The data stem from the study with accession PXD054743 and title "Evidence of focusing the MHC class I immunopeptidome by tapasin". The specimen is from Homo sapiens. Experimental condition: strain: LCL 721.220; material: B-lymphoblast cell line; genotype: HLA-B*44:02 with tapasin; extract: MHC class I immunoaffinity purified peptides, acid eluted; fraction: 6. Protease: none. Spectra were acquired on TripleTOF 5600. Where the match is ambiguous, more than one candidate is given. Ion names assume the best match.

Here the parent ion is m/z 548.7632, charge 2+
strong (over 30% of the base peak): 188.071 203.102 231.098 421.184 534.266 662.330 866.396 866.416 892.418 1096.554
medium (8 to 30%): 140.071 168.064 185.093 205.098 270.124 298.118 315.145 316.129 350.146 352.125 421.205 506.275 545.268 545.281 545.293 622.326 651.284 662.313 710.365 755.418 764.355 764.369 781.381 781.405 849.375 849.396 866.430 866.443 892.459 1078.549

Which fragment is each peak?
205.098 -> y1 +W, 866.416 -> y7, 231.098 -> b2 +TE, 764.355 -> b7, 892.418 -> b8 +Q, 315.145 -> y2-H2O, 316.129 -> y2-NH3, 849.396 -> y7-NH3, 203.102 -> a2, 350.146 -> int(PDH), 421.184 -> int(PDHA), 534.266 -> int(PDHAI), 662.330 -> int(PDHAIQ)

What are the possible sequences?
TEPDHAIQW
Chance of being right: 90%
Other possibilities: -